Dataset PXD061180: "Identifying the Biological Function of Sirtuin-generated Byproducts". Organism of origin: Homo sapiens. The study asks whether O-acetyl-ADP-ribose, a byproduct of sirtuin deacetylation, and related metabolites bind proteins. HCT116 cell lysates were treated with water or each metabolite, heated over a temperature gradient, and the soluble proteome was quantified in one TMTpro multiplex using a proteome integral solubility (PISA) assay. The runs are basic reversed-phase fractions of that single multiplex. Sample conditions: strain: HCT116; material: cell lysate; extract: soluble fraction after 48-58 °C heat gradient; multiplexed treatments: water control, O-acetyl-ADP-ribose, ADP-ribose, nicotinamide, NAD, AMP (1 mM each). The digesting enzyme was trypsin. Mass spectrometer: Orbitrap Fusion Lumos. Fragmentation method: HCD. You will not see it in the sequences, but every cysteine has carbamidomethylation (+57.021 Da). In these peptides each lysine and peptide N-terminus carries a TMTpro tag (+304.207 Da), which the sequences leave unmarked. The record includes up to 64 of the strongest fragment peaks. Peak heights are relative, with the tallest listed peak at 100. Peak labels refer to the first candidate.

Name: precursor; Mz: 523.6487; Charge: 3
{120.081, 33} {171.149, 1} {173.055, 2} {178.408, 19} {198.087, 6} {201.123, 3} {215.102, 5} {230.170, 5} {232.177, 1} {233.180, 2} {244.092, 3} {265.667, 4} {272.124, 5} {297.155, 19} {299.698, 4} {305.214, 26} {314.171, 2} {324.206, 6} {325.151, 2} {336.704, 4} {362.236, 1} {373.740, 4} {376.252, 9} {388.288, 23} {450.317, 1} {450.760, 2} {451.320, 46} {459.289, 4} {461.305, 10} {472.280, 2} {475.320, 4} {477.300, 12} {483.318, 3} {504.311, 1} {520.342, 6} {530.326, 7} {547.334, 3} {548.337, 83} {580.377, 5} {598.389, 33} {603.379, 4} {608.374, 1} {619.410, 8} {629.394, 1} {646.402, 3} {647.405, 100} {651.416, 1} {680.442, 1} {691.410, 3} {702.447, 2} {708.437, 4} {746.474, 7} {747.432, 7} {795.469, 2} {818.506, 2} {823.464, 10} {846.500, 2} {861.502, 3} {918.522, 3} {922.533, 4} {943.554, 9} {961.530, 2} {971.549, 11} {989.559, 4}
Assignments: none
Candidate: unknown
Measured neutral mass: 1567.924 Da